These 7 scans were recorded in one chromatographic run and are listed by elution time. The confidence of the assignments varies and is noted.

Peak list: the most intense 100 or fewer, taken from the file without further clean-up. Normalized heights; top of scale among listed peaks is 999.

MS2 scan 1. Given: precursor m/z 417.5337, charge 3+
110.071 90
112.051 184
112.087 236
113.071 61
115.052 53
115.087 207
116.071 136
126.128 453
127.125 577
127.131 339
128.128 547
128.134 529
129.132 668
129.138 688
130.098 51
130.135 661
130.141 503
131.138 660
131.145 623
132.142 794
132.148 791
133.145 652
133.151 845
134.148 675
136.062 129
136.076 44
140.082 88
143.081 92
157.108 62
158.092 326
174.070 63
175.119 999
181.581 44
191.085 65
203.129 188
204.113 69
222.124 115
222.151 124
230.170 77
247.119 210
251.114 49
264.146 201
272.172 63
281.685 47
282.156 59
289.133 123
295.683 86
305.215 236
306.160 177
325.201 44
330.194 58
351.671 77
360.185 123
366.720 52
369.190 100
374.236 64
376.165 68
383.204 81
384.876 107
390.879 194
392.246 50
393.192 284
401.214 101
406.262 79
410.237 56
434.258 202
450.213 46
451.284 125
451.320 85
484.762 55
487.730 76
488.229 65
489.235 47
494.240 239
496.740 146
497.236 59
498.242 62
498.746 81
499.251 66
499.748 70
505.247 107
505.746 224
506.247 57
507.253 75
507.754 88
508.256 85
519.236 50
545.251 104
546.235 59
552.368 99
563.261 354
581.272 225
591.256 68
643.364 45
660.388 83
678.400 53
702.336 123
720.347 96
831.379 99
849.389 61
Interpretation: (tmtpro)-ERS(ph)TSMR, confident, 98%
Mods: a TMTpro tag on the N-terminus and phosphorylation on S3
Calculated monoisotopic mass: 1249.5811 Da
Error: -1.4 ppm
Bond coverage: 6 of 6
Identified fragments:
175.119  y1
133.151  reporter ion
132.142  reporter ion
132.148  reporter ion
129.138  reporter ion
134.148  reporter ion
129.132  reporter ion
130.135  reporter ion
131.138  reporter ion
133.145  reporter ion
131.145  reporter ion
127.125  reporter ion
128.128  reporter ion
128.134  reporter ion
130.141  reporter ion
126.128  reporter ion
563.261  y5-98
127.131  reporter ion
158.092  y1-17
393.192  y3
494.240  y4
112.087  R-17 immonium
305.215  whole tag
434.258  b1
306.160  y2
289.133  y2-17
360.185  y6-98^2
384.876  precursor-98^3
295.683  b2^2
406.262  a1
376.165  y3-17
157.108  y1-18
330.194  b3-98^2

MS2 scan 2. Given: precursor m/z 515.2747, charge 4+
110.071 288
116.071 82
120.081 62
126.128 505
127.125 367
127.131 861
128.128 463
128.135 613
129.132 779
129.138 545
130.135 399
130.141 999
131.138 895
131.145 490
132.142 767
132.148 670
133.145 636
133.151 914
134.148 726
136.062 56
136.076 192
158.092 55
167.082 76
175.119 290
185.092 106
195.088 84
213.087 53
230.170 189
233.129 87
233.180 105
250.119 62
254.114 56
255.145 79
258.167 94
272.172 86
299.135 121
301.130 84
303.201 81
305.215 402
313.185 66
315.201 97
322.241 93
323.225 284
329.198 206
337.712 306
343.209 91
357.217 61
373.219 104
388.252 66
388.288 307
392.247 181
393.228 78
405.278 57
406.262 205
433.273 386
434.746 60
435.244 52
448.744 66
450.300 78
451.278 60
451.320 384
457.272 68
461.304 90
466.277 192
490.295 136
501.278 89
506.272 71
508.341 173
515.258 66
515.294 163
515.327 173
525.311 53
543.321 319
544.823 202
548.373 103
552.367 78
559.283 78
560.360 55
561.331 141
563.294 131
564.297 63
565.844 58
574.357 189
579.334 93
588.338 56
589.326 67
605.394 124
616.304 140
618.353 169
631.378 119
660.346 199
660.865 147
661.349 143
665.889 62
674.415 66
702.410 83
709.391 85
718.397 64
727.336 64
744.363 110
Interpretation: (tmtpro)-THPYS(ph)PK(tmtpro)SEAPR, fairly confident, 90%
Mods: a TMTpro tag on the N-terminus, phosphorylation on S5 and a TMTpro tag on K7
Calculated monoisotopic mass: 2057.0592 Da
Error: +5.1 ppm
Bond coverage: 7 of 11
Identified fragments:
130.141  reporter ion
133.151  reporter ion
131.138  reporter ion
127.131  reporter ion
129.132  reporter ion
132.142  reporter ion
134.148  reporter ion
132.148  reporter ion
133.145  reporter ion
128.135  reporter ion
129.138  reporter ion
126.128  reporter ion
131.145  reporter ion
128.128  reporter ion
305.215  whole tag
130.135  reporter ion
127.125  reporter ion
543.321  b2
175.119  y1
110.071  H immonium
406.262  b1
544.823  y7^2
136.076  Y immonium
660.865  y9-98^2
579.334  y8-98^2
343.209  y3
272.172  y2
709.391  y10-98^2
255.145  y2-17
559.283  y5
158.092  y1-17
525.311  b2-18

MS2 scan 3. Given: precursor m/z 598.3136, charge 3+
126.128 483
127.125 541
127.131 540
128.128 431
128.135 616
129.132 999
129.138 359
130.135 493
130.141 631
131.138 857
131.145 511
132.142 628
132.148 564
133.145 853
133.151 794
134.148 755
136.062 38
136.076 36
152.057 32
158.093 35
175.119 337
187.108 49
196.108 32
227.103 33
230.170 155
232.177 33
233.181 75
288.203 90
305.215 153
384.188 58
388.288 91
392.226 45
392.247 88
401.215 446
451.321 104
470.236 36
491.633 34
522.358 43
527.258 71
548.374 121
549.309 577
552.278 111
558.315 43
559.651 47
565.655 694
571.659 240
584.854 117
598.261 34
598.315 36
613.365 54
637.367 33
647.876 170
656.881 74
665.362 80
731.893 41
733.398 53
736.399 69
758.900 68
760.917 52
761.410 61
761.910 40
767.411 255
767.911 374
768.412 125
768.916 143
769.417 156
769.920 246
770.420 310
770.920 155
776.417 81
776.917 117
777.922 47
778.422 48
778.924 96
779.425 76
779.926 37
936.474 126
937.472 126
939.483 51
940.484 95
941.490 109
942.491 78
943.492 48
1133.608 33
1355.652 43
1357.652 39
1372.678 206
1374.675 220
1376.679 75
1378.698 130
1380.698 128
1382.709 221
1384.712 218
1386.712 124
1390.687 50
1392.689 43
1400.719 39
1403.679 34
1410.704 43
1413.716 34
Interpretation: (tmtpro)-SC(cam)LAK(tmtpro)GS(ph)PER, confident, 99%
Mods: a TMTpro tag on the N-terminus, carbamidomethylation on C2, a TMTpro tag on K5 and phosphorylation on S7
Calculated monoisotopic mass: 1791.9200 Da
Error: -0.6 ppm
Bond coverage: 8 of 9
Identified fragments:
129.132  reporter ion
131.138  reporter ion
133.145  reporter ion
133.151  reporter ion
134.148  reporter ion
565.655  precursor-98^3
130.141  reporter ion
132.142  reporter ion
128.135  reporter ion
132.148  reporter ion
127.125  reporter ion
127.131  reporter ion
131.145  reporter ion
130.135  reporter ion
126.128  reporter ion
401.215  y3
128.128  reporter ion
129.138  reporter ion
175.119  y1
647.876  b7-98^2
305.215  whole tag
584.854  b5^2
552.278  b2
392.247  b1
665.362  b3
527.258  y5-98
736.399  b4
384.188  y3-17
613.365  b6^2
760.917  b9-98^2
470.236  y4-98
598.315  precursor^3
158.093  y1-17
637.367  a3

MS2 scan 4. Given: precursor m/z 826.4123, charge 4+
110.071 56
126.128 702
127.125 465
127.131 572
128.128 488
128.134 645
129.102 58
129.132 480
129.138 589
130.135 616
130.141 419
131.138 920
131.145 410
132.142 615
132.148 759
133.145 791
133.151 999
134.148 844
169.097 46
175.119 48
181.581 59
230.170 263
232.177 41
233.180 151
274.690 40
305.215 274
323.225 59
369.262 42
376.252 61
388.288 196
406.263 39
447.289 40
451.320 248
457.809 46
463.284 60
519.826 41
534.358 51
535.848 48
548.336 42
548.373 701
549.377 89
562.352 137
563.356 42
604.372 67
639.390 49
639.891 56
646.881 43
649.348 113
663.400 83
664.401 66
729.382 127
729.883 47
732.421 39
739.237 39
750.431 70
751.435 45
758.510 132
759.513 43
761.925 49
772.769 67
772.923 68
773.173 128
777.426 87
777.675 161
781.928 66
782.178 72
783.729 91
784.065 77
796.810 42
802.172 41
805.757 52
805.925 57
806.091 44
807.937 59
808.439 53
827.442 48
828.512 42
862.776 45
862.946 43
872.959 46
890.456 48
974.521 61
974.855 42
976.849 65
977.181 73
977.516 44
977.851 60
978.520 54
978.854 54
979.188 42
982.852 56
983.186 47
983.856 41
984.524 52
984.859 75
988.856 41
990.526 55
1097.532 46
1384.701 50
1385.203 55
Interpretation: (tmtpro)-AASDSC(cam)K(tmtpro)EPVANSRES(ph)S(ph)PLPK(tmtpro), tentative, 50%; else (tmtpro)-AASDSC(cam)K(tmtpro)EPVANS(ph)RESS(ph)PLPK(tmtpro), tentative, 40%; else (tmtpro)-AASDSC(cam)K(tmtpro)EPVANS(ph)RES(ph)SPLPK(tmtpro), doubtful, 10%
Localization is not certain.
Identified fragments for the first candidate:
133.151  reporter ion
131.138  reporter ion
134.148  reporter ion
133.145  reporter ion
132.148  reporter ion
126.128  reporter ion
548.373  y2
128.134  reporter ion
130.135  reporter ion
132.142  reporter ion
129.138  reporter ion
127.131  reporter ion
128.128  reporter ion
129.132  reporter ion
127.125  reporter ion
130.141  reporter ion
131.145  reporter ion
305.215  whole tag
451.320  y1
758.510  y4
729.382  b8^2
649.348  b4
549.377  y2 iso1
376.252  b1
729.883  b8^2 iso1
759.513  y4 iso1
447.289  b2
274.690  y2^2

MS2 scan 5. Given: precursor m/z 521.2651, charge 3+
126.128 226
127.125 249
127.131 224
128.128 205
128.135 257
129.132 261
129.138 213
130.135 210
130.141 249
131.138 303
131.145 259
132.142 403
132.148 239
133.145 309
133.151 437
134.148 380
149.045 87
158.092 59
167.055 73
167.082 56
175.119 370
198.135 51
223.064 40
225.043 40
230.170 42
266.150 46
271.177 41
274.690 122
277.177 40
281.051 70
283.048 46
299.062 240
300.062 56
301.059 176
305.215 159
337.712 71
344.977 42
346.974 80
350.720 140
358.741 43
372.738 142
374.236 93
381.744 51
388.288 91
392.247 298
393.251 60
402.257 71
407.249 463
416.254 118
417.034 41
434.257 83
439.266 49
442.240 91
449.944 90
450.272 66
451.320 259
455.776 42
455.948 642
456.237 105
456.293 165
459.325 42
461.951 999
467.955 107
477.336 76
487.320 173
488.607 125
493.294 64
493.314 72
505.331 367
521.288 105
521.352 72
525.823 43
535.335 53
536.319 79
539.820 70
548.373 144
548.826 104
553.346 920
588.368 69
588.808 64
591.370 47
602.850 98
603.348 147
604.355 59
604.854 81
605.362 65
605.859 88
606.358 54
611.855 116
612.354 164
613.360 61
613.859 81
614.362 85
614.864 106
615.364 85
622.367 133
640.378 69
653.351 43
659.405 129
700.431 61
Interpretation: (tmtpro)-SLT(ph)RS(ph)PPAIR, fairly confident, 95%
Mods: a TMTpro tag on the N-terminus, phosphorylation on T3 and phosphorylation on S5
Calculated monoisotopic mass: 1560.7751 Da
Error: -1.0 ppm
Bond coverage: 5 of 9
Identified fragments:
553.346  y5
133.151  reporter ion
132.142  reporter ion
134.148  reporter ion
175.119  y1
505.331  b2
133.145  reporter ion
131.138  reporter ion
392.247  b1
129.132  reporter ion
131.145  reporter ion
128.135  reporter ion
130.141  reporter ion
127.125  reporter ion
132.148  reporter ion
126.128  reporter ion
127.131  reporter ion
129.138  reporter ion
130.135  reporter ion
128.128  reporter ion
487.320  b2-18
456.293  y4
305.215  whole tag
372.738  b4-98^2
622.367  y6-98
488.607  precursor-98^3
456.237  b5-98^2
536.319  y5-17
477.336  a2
588.368  b3-98
588.808  b8-98^2
393.251  b1 iso1
158.092  y1-17
439.266  y4-17
266.150  PPA internal
271.177  y2-17
277.177  y5^2

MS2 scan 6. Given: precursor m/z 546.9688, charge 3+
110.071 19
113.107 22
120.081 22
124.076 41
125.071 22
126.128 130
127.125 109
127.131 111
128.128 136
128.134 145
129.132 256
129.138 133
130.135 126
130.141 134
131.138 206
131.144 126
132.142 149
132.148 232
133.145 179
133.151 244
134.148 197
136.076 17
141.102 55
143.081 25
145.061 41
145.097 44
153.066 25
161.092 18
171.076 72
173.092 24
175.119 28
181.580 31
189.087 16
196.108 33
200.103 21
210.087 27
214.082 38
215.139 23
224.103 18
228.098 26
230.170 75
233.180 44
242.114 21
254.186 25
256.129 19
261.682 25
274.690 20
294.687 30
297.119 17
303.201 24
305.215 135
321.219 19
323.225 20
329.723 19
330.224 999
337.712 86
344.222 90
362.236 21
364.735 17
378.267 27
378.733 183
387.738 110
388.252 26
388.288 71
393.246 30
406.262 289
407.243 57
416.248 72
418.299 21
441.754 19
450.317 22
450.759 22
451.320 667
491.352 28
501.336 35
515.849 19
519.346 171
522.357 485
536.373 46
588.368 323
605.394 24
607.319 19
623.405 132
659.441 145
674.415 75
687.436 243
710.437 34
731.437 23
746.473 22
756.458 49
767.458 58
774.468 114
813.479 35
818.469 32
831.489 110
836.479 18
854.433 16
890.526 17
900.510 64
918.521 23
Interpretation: (tmtpro)-TIS(ph)VSGSTAK(tmtpro), confident, 99%
Mods: a TMTpro tag on the N-terminus, phosphorylation on S3 and a TMTpro tag on K10
Calculated monoisotopic mass: 1637.8886 Da
Error: -2.5 ppm
Bond coverage: 7 of 9
Identified fragments:
451.320  y1
522.357  y2
588.368  b3-98
406.262  b1
129.132  reporter ion
133.151  reporter ion
687.436  b4-98
132.148  reporter ion
131.138  reporter ion
134.148  reporter ion
133.145  reporter ion
519.346  b2
132.142  reporter ion
128.134  reporter ion
128.128  reporter ion
305.215  whole tag
130.141  reporter ion
129.138  reporter ion
623.405  y3
126.128  reporter ion
131.144  reporter ion
130.135  reporter ion
774.468  b5-98
127.131  reporter ion
831.489  b6-98
127.125  reporter ion
171.076  ST-18 internal
767.458  y5
145.097  TA-28 internal
145.061  SG internal
501.336  b2-18
710.437  y4
491.352  a2
378.267  a1
261.682  y2^2
303.201  y3-18^2
605.394  y3-18
173.092  TA internal
918.521  b7-98
836.479  y6-18
161.092  ST-28 internal
854.433  b5-18
189.087  ST internal

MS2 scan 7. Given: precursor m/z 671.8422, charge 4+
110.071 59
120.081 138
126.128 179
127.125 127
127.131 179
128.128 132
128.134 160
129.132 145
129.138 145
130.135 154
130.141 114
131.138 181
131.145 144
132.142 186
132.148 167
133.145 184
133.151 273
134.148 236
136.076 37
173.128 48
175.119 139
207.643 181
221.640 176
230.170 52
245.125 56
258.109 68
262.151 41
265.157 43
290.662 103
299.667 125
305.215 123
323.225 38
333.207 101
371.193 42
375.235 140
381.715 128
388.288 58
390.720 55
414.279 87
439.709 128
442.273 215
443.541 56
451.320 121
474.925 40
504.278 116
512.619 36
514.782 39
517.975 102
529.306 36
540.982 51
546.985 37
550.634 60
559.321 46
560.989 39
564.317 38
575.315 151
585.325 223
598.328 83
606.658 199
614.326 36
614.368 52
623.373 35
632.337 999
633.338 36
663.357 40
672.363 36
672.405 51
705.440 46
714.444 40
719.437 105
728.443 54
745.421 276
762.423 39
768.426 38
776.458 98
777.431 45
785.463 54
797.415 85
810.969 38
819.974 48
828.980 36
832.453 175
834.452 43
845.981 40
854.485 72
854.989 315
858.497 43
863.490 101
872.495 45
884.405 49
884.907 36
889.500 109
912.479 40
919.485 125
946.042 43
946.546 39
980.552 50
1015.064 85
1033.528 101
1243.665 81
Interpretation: (tmtpro)-HSS(ph)IS(ph)PVRLPLNSSLGAELSR, confident, 99%
Mods: a TMTpro tag on the N-terminus, phosphorylation on S3 and phosphorylation on S5
Calculated monoisotopic mass: 2683.3420 Da
Error: -0.9 ppm
Bond coverage: 15 of 20
Identified fragments:
632.337  y6
854.989  y16^2
745.421  y7
133.151  reporter ion
134.148  reporter ion
442.273  b1
132.142  reporter ion
133.145  reporter ion
131.138  reporter ion
127.131  reporter ion
126.128  reporter ion
221.640  b1^2
832.453  y8
132.148  reporter ion
128.134  reporter ion
130.135  reporter ion
575.315  y5
129.138  reporter ion
129.132  reporter ion
131.145  reporter ion
375.235  y3
175.119  y1
128.128  reporter ion
439.709  b5-98^2
127.125  reporter ion
299.667  b3-98^2
919.485  y9
305.215  whole tag
504.278  y4
130.141  reporter ion
889.500  y17-98^2
1033.528  y10
414.279  a1
598.328  b3-98
1243.665  y12
258.109  GAE internal
110.071  H immonium
443.541  b8^3
245.125  y2-17
777.431  b11-98^2
834.452  b12-98^2
946.042  y18-98^2
265.157  b2^2
371.193  LGAE internal
262.151  y2
845.981  y16-18^2
946.546  y18-98^2 iso1
633.338  y6 iso1
529.306  b2
614.326  y6-18

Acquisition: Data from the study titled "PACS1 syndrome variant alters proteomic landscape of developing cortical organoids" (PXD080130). Species of origin: Homo sapiens. Organoids were sonicated and digested with trypsin on S-Traps, then labelled in five TMTpro 16-plexes with a pooled reference channel. Peptides were split for high-pH reverse-phase fractionation (8 fractions) and Fe-NTA phosphopeptide enrichment (5 fractions), then analysed on an Orbitrap Fusion Lumos. Experimental condition: material: cortical organoids. The proteins were cleaved with trypsin. Spectra were recorded on Orbitrap Fusion Lumos using HCD fragmentation.